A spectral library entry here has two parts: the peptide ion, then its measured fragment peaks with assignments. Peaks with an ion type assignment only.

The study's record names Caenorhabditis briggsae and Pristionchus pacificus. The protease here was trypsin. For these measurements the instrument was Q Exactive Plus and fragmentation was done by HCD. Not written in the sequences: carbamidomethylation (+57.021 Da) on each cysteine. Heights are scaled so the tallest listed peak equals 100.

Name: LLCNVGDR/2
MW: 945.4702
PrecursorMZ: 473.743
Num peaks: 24
72.082 10 imm. V
86.097 100 imm. L/I
87.056 2 imm. N
88.040 3 imm. D
112.087 1 imm. R-NH3
133.043 8 imm. C(cam)
158.092 2 y(1)-NH3
175.119 9 y(1)
199.181 35 a(2)
227.176 7 b(2)
274.123 2 int LC
275.081 1 int CN
347.168 7 y(3)
351.653 1 y(6)-H2O++
352.146 2 y(6)-NH3++
360.659 7 y(6)++
387.204 1 b(3)
417.201 3 y(7)++
446.234 4 y(4)
465.227 1 precursor-NH3++
501.246 1 b(4)
560.280 10 y(5)
720.308 38 y(6)
833.394 7 y(7)
ID confidence: 99%

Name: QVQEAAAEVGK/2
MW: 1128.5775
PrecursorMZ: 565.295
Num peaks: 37
84.045 12 imm. E-H2O
84.081 6 imm. K-NH3
101.071 30 a(1)
102.055 2 imm. E
129.103 13 y(1)-H2O
130.086 3 y(1)-NH3
147.113 10 y(1)
186.123 4 y(2)-H2O
200.140 48 a(2)
204.135 27 y(2)
210.123 16 b(2)-H2O
211.108 14 b(2)-NH3
228.134 19 b(2)
258.109 11 int QE
272.125 3 int EAA
303.203 16 y(3)
329.144 3 int QEA
338.182 3 b(3)-H2O
339.166 25 b(3)-NH3
343.160 3 int EAAA
356.192 3 b(3)
432.247 6 y(4)
442.728 12 y(9)-H2O++
451.735 3 y(9)++
468.206 12 b(4)-NH3
503.283 14 y(5)
539.247 4 b(5)-NH3
556.291 100 precursor-H2O++
574.320 23 y(6)
645.357 22 y(7)
680.342 3 b(7)-H2O
756.383 3 y(8)-H2O
774.399 31 y(8)
809.381 4 b(8)-H2O
885.437 15 y(9)-NH3
902.456 27 y(9)
908.448 3 b(9)-H2O
ID confidence: 99%

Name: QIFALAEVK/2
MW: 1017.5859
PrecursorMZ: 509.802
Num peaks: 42
72.082 14 imm. V
84.045 5 imm. E-H2O
84.081 6 imm. K-NH3
86.097 100 imm. L/I
101.072 8 a(1)
102.056 4 imm. E
120.081 69 imm. F
129.102 12 y(1)-H2O
130.086 10 y(1)-NH3
147.113 21 y(1)
157.133 3 int AL-CO
185.129 3 int AL
191.118 7 int FA-CO
201.087 2 int AE
214.155 41 a(2)
219.113 8 int FA
224.139 15 b(2)-H2O
225.123 4 b(2)-NH3
228.172 3 y(2)-H2O
242.150 12 b(2)
246.181 23 y(2)
300.157 2 int AEV
314.171 3 int LAE
332.198 3 int IFA
357.213 4 y(3)-H2O
371.206 2 b(3)-H2O
372.191 20 b(3)-NH3
375.225 6 y(3)
385.209 4 int ALAE
389.228 7 y(7)++
442.246 2 b(4)-H2O
443.231 10 b(4)-NH3
446.262 20 y(4)
460.255 2 b(4)
500.795 55 precursor-H2O++
555.328 3 b(5)-H2O
559.346 25 y(5)
626.367 4 b(6)-H2O
630.382 23 y(6)
755.411 10 b(7)-H2O
777.451 41 y(7)
854.471 2 b(8)-H2O
ID confidence: 99%

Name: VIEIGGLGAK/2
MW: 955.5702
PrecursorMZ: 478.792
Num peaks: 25
72.082 36 imm. V
84.045 1 imm. E-H2O
84.081 1 imm. K-NH3
86.097 68 imm. L/I
102.055 2 imm. E
129.103 3 y(1)-H2O
130.087 2 y(1)-NH3
147.113 3 y(1)
171.113 1 int IG
185.165 100 a(2)
213.160 35 b(2)
215.139 5 int IE-CO
218.150 2 y(2)
225.125 1 int IE-H2O
243.134 7 int IE
275.171 6 y(3)
342.203 10 b(3)
388.258 2 y(4)
429.259 1 y(9)++
445.278 3 y(5)
502.299 21 y(6)
615.383 22 y(7)
726.420 10 y(8)-H2O
744.426 65 y(8)
857.510 7 y(9)
ID confidence: 99%

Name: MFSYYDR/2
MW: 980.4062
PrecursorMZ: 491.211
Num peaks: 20
104.053 86 imm. M
112.087 3 imm. R-NH3
120.081 41 imm. F
136.076 9 imm. Y
158.093 3 y(1)-NH3
175.119 27 y(1)
235.108 2 int FS
251.122 100 a(2)
273.119 2 y(2)-NH3
279.117 15 b(2)
290.149 2 y(2)
348.136 3 b(3)-H2O
366.150 4 b(3)
436.183 3 y(3)-NH3
453.211 11 y(3)
616.272 15 y(4)
685.290 3 y(5)-H2O
703.305 92 y(5)
832.360 6 y(6)-H2O
850.373 35 y(6)
ID confidence: 99%

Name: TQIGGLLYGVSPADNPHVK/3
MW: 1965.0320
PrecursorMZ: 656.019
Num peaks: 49
136.076 43 imm. Y
141.102 5 int PA-CO
143.118 4 int IG-CO
147.113 11 y(1)
157.097 9 int GV
169.098 7 int PA
171.113 5 int IG
185.093 5 int SP
187.108 4 int VS
199.181 14 int LL-CO
202.119 6 a(2)
212.104 5 b(2)-H2O
214.155 19 int QI-CO
221.092 7 int YG
226.119 4 int GVS-H2O
227.176 5 int LL
228.134 17 int IGG
230.114 99 b(2)
242.150 5 int QI
244.130 9 int GVS
246.182 5 y(2)
249.160 10 int LY-CO
277.155 5 int LY
341.219 19 int IGGL
343.198 9 b(3)
383.237 6 y(3)
407.195 6 int YGVS
439.230 62 y(8)++
480.294 19 y(4)
482.746 34 y(9)++
552.311 5 b(6)-H2O
570.326 11 b(6)
594.338 14 y(5)
642.331 5 y(12)++
665.401 10 b(7)-H2O
683.411 19 b(7)
709.365 13 y(6)
780.402 17 y(7)
812.427 9 y(16)++
828.461 4 b(8)-H2O
868.975 11 y(17)++
869.476 14 y(17)++ 13C
877.451 100 y(8)
885.484 11 b(9)-H2O
903.498 20 b(9)
964.485 69 y(9)
1063.551 8 y(10)
1120.576 31 y(11)
1283.638 20 y(12)
ID confidence: 99%